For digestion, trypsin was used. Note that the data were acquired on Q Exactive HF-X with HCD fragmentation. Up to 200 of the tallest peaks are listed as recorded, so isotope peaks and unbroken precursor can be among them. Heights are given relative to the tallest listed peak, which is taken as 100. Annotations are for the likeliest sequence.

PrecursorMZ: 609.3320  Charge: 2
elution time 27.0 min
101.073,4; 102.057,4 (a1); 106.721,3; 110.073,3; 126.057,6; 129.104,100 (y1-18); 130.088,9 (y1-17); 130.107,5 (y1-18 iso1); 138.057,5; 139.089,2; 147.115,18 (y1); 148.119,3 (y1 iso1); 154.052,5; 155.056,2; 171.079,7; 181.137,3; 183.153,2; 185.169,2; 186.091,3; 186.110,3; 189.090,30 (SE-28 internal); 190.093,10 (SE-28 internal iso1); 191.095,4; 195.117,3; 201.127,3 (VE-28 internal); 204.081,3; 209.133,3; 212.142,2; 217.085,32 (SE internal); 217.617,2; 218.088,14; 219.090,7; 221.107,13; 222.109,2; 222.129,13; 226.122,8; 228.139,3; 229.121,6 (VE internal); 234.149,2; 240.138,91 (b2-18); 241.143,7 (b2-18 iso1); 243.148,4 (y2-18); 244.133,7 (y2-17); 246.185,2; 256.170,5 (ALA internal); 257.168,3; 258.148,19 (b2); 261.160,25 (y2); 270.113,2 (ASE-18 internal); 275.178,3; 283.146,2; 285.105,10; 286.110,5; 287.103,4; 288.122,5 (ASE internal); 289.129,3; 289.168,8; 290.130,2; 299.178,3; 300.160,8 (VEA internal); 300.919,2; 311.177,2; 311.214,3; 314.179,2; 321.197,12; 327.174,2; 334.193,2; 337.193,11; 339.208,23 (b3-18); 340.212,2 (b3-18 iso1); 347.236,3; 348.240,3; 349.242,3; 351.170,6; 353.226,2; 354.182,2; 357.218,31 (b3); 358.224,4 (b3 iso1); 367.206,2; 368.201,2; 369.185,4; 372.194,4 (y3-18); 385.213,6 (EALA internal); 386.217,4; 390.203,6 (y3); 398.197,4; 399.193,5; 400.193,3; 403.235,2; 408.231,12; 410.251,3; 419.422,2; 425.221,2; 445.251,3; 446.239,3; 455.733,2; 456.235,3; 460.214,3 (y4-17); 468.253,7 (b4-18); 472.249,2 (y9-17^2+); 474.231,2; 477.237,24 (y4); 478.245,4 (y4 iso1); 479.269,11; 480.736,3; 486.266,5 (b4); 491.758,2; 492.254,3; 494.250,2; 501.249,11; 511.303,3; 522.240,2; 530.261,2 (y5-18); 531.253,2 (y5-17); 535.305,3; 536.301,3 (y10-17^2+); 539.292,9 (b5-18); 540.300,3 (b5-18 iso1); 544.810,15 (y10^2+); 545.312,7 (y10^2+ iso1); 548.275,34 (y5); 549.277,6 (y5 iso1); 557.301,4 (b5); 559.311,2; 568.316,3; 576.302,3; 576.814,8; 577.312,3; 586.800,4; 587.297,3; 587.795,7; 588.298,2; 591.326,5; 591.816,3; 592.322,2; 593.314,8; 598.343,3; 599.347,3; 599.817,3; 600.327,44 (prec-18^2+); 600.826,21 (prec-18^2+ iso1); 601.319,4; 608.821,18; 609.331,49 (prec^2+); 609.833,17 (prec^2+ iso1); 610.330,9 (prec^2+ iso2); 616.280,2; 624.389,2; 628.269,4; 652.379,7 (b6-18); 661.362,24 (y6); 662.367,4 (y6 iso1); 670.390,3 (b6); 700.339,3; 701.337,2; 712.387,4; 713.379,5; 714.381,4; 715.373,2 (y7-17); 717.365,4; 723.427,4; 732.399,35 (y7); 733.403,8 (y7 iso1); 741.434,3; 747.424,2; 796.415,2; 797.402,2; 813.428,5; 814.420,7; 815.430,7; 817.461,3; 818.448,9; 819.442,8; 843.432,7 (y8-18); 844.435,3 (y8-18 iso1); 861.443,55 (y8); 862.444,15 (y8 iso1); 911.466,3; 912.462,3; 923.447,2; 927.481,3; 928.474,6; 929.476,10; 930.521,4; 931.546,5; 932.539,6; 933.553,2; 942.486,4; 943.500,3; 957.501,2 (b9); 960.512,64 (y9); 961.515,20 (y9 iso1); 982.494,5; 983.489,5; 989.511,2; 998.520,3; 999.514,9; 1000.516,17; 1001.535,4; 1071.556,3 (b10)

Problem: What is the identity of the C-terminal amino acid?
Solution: That is lysine (K).

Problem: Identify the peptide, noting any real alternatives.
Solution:
1. EKVEALASENK | 99%

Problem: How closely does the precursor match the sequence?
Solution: Theory gives m/z 609.3222; the error is then +16.0 ppm.

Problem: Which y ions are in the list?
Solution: y1, y2, y3, y4, y5, y6, y7, y8, y9 and y10.